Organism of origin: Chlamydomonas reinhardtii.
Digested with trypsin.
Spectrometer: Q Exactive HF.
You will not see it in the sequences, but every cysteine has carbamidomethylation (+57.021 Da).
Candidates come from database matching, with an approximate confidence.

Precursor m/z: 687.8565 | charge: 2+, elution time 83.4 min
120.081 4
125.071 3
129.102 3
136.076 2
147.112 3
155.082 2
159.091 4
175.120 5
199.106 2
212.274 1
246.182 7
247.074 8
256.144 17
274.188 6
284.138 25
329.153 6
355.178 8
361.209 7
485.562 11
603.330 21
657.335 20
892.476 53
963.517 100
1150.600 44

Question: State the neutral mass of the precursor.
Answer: A neutral mass of 1373.698 Da follows from (m/z − 1.00728) × 2.

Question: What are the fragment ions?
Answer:
147.11	y1 +K
246.18	y2 +V
361.21	y3 +D
603.33	y5 +LE
892.48	y8 +AAF
963.52	y9 +A
129.10	y1-18
256.14	int PW-28
284.14	int PW
355.18	int APW
120.08	imm. F
159.09	imm. W

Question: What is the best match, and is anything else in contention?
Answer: GAPWAAAFLEDVK (confidence 99%)

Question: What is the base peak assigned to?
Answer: Assignment for m/z 963.517: y9, i.e. the last 9 residues (AAAFLEDVK), charge 1+.